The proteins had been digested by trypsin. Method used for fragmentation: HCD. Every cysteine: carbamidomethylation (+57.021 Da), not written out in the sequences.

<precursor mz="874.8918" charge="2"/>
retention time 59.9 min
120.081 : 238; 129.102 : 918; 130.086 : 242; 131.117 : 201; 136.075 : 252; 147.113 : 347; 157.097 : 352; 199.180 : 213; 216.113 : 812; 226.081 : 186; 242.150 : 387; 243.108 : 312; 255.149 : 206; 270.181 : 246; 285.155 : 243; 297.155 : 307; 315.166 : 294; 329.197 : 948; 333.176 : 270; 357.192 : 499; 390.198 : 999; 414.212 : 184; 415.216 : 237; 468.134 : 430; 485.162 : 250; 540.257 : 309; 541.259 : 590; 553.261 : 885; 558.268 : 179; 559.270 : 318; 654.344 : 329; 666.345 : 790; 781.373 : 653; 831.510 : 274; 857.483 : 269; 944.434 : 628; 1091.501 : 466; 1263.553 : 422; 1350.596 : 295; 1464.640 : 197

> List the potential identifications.
[Carbamyl]-IQNSGDFYDLYGGEK (firm)

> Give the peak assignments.
390.198 = y4; 129.102 = a1; 553.261 = y5; 666.345 = y6; 781.373 = y7; 944.434 = y8; 1091.501 = y9; 1263.553 = y11; 157.097 = b1; 147.113 = y1; 243.108 = int. QN; 1350.596 = y12; 315.166 = y3-H2O; 333.176 = y3; 136.075 = Imm-Y; 285.155 = b2; 130.086 = y1-NH3; 120.081 = Imm-F

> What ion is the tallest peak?
The signal at m/z 390.198 is annotated y4: the last 4 residues (GGEK), charge 1+.